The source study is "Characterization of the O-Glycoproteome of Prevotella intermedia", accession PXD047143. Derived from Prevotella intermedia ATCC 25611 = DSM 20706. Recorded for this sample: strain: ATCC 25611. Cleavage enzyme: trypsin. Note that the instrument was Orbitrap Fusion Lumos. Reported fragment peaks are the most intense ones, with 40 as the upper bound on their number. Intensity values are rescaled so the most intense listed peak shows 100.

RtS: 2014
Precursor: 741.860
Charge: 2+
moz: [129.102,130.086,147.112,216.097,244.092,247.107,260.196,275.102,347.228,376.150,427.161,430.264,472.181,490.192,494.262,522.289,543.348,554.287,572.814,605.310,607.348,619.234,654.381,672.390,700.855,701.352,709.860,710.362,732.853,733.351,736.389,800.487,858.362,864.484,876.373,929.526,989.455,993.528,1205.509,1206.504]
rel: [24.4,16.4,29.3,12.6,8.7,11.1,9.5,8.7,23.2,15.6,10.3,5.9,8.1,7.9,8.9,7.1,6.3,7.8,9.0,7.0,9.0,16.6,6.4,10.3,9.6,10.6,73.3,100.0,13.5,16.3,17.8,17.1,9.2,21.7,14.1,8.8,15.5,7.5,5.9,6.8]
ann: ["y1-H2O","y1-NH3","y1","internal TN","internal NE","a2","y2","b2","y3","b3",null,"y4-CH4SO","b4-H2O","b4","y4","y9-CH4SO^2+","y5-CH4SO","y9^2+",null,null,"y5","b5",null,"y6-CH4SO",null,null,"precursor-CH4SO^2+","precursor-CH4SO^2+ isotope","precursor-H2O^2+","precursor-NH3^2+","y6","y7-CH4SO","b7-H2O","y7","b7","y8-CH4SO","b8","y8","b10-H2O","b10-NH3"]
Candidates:
1. (pyro)-EYTNEKELM(ox)SLK (prob. 75%)
Precursor neutral mass: 1481.705 Da